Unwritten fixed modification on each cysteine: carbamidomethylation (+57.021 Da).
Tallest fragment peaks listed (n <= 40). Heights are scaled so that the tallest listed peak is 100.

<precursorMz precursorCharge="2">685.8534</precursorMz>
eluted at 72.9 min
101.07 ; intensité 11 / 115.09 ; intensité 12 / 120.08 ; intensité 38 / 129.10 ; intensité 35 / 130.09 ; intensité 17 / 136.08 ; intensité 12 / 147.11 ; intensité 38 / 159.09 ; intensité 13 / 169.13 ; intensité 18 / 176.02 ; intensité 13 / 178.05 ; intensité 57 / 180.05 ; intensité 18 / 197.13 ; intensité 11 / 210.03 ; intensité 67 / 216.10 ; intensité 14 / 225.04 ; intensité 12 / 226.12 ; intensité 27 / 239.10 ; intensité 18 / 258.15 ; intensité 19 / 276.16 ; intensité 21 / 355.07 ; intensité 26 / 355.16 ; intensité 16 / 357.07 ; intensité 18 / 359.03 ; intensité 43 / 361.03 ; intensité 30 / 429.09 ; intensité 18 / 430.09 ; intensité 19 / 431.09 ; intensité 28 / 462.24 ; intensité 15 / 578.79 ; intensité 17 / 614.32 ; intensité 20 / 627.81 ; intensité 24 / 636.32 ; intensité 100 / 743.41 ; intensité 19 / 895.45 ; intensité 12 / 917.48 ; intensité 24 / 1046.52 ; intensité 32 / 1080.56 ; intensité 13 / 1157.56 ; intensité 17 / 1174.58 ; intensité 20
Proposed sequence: VPQESSPLAWEK, 99%
Modified residues: none | Monoisotopic mass: 1369.6878 Da | Explained intensity: 50% | Cleavages seen: 8 of 11 | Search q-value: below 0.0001 | Order taken from the database: P7-A9
Fragment assignments:
- y11++, 636.32
- y1+, 147.11
- y1-H2O+, 129.10
- y9+, 1046.52
- internal-PQ, 226.12
- y8+, 917.48
- y11-NH3++, 627.81
- y2+, 276.16
- y10+, 1174.58
- y6+, 743.41
- y2-H2O+, 258.15
- a2+, 169.13
- y10-H2O++, 578.79
- y1-NH3+, 130.09
- y10-NH3+, 1157.56
- internal-PQE, 355.16
- y3+, 462.24
- imm. W, 159.09
- b2+, 197.13
- imm. Q, 101.07

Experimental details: The proteins underwent trypsin digestion. Instrument of acquisition: Q Exactive.